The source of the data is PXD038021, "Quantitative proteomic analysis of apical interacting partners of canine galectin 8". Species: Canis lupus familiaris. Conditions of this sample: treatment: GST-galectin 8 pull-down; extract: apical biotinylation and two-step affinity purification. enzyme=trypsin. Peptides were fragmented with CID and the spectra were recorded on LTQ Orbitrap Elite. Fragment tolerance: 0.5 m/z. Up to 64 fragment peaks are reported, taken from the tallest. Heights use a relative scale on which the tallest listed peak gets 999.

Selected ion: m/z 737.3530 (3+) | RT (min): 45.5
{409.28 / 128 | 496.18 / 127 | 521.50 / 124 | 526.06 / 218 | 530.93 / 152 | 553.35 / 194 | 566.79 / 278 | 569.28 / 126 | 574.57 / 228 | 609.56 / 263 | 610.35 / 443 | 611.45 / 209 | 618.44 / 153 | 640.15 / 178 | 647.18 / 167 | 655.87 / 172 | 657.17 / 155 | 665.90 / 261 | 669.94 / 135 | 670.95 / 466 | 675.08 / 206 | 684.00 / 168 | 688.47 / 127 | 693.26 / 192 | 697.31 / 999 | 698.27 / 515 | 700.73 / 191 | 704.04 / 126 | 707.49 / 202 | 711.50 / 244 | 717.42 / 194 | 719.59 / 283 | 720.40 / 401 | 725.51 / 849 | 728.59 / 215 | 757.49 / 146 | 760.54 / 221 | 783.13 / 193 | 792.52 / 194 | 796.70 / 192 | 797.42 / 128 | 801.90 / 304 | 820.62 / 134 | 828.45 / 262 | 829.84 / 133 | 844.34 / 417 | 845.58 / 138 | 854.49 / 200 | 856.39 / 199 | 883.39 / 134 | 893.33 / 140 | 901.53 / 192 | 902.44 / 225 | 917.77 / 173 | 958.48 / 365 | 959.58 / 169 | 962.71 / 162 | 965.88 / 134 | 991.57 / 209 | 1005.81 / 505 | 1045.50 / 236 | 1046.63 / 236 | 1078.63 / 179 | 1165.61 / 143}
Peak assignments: y3 +FSR at 409.28, y4 +S at 496.18, y5 +G at 553.35, y6 +G at 610.35, y7 +S at 697.31, y8 +F at 844.34, y10 +GG at 958.48, y11 +S at 1045.50, y12++ +S at 566.79, y19++ at 854.49, y22++ +SSK at 1005.81, y22+++ at 670.95, b8 at 760.54, b12 at 1078.63, b13 +S at 1165.61, b16++ +SGG at 684.00, b17++ +F at 757.49, b12-H2O++ at 530.93, y9 or b21++ at 901.53, y6 isotope at 611.45, y7 isotope at 698.27, y10 isotope at 959.58
Peptide matches:
- ISSSKGSIGGGFSSGGFSGGSFSR - tentative, 50%
- ISSSKGSLGGGFSSGGFSGGSFSR - tentative, 50%